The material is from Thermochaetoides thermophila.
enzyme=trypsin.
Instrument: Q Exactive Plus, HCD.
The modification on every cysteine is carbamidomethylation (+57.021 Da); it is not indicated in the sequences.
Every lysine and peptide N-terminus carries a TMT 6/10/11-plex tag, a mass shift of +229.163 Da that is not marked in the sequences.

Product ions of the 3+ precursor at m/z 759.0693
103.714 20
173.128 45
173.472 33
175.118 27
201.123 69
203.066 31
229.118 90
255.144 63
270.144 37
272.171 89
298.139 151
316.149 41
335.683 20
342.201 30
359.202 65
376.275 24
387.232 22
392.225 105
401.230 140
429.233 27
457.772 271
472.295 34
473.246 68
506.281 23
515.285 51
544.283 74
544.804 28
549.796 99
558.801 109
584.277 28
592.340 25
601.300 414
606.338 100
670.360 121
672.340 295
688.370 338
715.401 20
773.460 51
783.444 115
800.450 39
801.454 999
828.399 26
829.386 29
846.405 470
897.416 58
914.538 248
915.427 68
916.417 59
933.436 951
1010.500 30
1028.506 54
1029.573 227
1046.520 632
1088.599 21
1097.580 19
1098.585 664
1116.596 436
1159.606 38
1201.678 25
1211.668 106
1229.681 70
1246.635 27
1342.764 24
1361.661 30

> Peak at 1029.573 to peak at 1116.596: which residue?
The difference is 87.023, which corresponds to serine (S), residue mass 87.032.

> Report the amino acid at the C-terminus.
Arginine, R.

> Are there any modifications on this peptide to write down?
The answer is no.

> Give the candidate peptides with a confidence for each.
EIESLIDSILSSSAGANSPR
Certainty: very strong

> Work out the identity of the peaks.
[(173.128, "int. SL-CO"), (175.118, "y1"), (201.123, "int. SL"), (203.066, "int. DS"), (229.118, "int. ID"), (255.144, "y2-NH3"), (272.171, "y2"), (298.139, "int. IDS-H2O"), (316.149, "int. IDS"), (342.201, "int. LID"), (359.202, "y3"), (429.233, "int. SLID"), (472.295, "b2"), (473.246, "y4"), (544.283, "y5"), (584.277, "y6-NH3"), (601.300, "y6"), (670.360, "b4-H2O"), (672.340, "y7"), (688.370, "b4"), (773.460, "a5"), (783.444, "b5-H2O"), (801.454, "b5"), (828.399, "y9-H2O"), (829.386, "y9-NH3"), (846.405, "y9"), (914.538, "b6"), (915.427, "y10-H2O"), (916.417, "y10-NH3"), (933.436, "y10"), (1028.506, "y11-H2O"), (1029.573, "b7"), (1046.520, "y11"), (1088.599, "a8"), (1098.585, "b8-H2O"), (1116.596, "b8"), (1159.606, "y12"), (1201.678, "a9"), (1211.668, "b9-H2O"), (1229.681, "b9"), (1246.635, "y13"), (1342.764, "b10"), (1361.661, "y14")]